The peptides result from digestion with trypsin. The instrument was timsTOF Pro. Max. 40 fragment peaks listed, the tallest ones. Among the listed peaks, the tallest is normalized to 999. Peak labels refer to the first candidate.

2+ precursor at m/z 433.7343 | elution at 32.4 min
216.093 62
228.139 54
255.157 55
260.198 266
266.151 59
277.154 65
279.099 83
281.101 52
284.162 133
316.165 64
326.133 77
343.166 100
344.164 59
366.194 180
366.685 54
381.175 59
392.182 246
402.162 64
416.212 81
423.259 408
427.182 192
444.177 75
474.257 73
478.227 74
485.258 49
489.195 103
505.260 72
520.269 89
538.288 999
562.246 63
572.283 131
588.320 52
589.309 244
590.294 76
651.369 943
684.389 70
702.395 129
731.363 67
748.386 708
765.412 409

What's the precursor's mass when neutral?
The expression (m/z − 1.00728) × 2 evaluates to 865.454 Da.

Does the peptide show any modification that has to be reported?
None to report.

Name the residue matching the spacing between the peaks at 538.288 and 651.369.
The two peaks differ by 113.081; this matches leucine or isoleucine (L/I), residue mass 113.084.

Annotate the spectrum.
260.198: y2
423.259: y3
538.288: y4
651.369: y5
765.412: y6
748.386: y6-NH3
427.182: b4-NH3
277.154: internal-YL
279.099: internal-DY
392.182: internal-LDY

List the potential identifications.
TNLDYLK, secure, 99%

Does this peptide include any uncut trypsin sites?
Zero missed sites.

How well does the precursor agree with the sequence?
Computed m/z 433.7345, giving -0.6 ppm error.

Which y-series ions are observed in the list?
y2, y3, y4, y5 and y6.